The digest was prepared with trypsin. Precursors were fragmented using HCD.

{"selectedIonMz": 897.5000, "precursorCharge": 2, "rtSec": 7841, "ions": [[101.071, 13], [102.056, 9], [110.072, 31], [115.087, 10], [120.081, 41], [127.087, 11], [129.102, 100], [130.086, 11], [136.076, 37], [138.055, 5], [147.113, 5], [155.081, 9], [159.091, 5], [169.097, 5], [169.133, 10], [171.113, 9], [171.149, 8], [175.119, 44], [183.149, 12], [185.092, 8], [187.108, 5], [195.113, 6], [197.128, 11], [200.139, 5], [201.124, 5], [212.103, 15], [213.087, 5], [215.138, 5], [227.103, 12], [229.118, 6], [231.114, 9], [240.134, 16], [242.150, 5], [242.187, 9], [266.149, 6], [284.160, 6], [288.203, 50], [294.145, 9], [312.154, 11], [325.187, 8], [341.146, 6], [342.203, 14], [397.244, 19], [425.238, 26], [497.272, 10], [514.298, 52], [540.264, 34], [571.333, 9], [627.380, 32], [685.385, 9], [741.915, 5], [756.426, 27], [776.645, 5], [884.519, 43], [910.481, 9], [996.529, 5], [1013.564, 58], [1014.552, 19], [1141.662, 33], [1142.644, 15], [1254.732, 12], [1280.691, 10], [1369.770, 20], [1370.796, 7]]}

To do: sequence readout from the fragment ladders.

Neutral precursor mass: 1792.985 Da, from m/z 897.5000 at charge 2+.

The y ladder begins at 19.018 (water plus a proton) and is read from the C-terminus:
y1 175.119: +156.101 = R
y2 288.203: +113.084 = L/I
y4 514.298: +226.095 = possibly E + P
y5 627.380: +113.082 = L/I
y6 756.426: +129.046 = E
y7 884.519: +128.093 = K
y8 1013.564: +129.045 = E
y9 1141.662: +128.098 = K
y10 1254.732: +113.070 = L/I
y11 1369.770: +115.038 = D
From the end of the y ladder to the whole peptide (MH+): 424.22 = an unread stretch

We read the b series from the N-terminus, starting from a proton (1.007):
b? 312.154: +311.147 = an unread stretch
b? 425.238: +113.084 = L/I
b? 540.264: +115.026 = D
b? 910.481: +370.217 = an unread stretch

The steps fix [gap 311.147]LDLKEKEL[gap 226.095]LR, where a mass stands for residues that they leave open. Any L could be I.

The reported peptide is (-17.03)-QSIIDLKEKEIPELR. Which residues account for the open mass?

- (-17.03)-QSI: calculated 311.148, observed 311.147
- PE: calculated 226.095, observed 226.095
Total: 1792.993 Da calculated, 1792.985 Da from the precursor.

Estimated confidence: 90%
Ion assignments: 1013.564 (y(8)+); 514.298 (y(4)+); 288.203 (y(2)+); 175.119 (y(1)+); 884.519 (y(7)+); 540.264 (b(5)+); 1141.662 (y(9)+); 627.380 (y(5)+); 756.426 (y(6)+); 425.238 (b(4)+); 1369.770 (y(11)+); 397.244 (a(4)+); 342.203 (IID internal); 101.071 (imm(Q)); 227.103 (PE internal); 1254.732 (y(10)+); 312.154 (b(3)+); 497.272 (y(4)-NH3+); 294.145 (b(3)-H2O+); 102.056 (imm(E)); 242.187 (LK internal); 685.385 (y(11)++); 571.333 (y(9)++); 910.481 (b(8)+); 284.160 (a(3)+); 229.118 (ID internal); 996.529 (y(8)-NH3+); 201.124 (SI internal)